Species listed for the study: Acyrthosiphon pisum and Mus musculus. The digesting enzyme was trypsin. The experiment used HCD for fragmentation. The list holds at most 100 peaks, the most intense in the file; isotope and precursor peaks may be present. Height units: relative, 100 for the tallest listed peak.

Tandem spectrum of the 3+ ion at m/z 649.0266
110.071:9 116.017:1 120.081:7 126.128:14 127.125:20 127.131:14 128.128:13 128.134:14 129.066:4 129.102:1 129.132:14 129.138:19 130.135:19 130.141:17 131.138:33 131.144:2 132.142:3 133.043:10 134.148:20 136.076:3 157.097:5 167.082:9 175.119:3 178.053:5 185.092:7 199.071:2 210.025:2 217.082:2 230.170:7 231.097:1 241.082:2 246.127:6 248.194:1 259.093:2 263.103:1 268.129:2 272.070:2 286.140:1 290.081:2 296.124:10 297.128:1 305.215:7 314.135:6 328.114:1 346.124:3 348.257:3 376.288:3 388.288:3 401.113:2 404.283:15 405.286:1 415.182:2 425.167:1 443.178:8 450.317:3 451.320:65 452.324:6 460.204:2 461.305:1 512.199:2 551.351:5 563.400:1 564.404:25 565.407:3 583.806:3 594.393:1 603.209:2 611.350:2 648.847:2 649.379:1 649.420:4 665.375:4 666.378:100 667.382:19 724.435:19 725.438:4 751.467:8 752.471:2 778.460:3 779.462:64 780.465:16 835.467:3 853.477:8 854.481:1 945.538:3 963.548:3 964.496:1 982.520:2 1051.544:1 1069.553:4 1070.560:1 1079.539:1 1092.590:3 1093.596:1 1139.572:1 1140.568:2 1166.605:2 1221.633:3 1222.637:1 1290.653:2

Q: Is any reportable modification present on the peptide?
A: Modified: yes (a TMTpro tag on the N-terminus, carbamidomethylation on C9 and a TMTpro tag on K11).

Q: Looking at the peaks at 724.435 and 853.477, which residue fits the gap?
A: gap=129.042; residue=glutamate (E); residue mass=129.043

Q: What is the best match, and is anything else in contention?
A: [TMTpro]-VFDIPSEEC[Carbamidomethyl]IK[TMTpro] (0.99)

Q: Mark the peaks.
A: 120.081: imm. F, 126.128: reporter, 127.125: reporter, 127.131: reporter, 128.128: reporter, 128.134: reporter, 129.132: reporter, 129.138: reporter, 130.135: reporter, 130.141: reporter, 131.138: reporter, 131.144: reporter, 132.142: reporter, 133.043: imm. C(cam), 134.148: reporter, 157.097: PS-28 internal, 167.082: PS-18 internal, 185.092: PS internal, 199.071: SE-18 internal, 217.082: SE internal, 231.097: EE-28 internal, 241.082: EE-18 internal, 259.093: EE internal, 263.103: FD internal, 272.070: EC[Carbamidomethyl]-18 internal, 290.081: EC[Carbamidomethyl] internal, 296.124: PSE-18 internal, 297.128: PSE-18 internal M+1, 305.215: whole tag, 314.135: PSE internal, 328.114: SEE-18 internal, 346.124: SEE internal, 376.288: a1, 404.283: b1, 405.286: b1 M+1, 443.178: PSEE internal, 451.320: y1, 452.324: y1 M+1, 551.351: b2, 564.404: y2, 565.407: y2 M+1, 583.806: y7(2+), 603.209: PSEEC[Carbamidomethyl] internal, 666.378: b3, 667.382: b3 M+1, 724.435: y3, 725.438: y3 M+1, 751.467: a4, 752.471: a4 M+1, 779.462: b4, 780.465: b4 M+1, 835.467: y4-18, 853.477: y4, 854.481: y4 M+1, 945.538: b6-18, 963.548: b6, 982.520: y5, 1051.544: y6-18, 1069.553: y6, 1070.560: y6 M+1, 1092.590: b7, 1093.596: b7 M+1, 1166.605: y7, 1221.633: b8, 1222.637: b8 M+1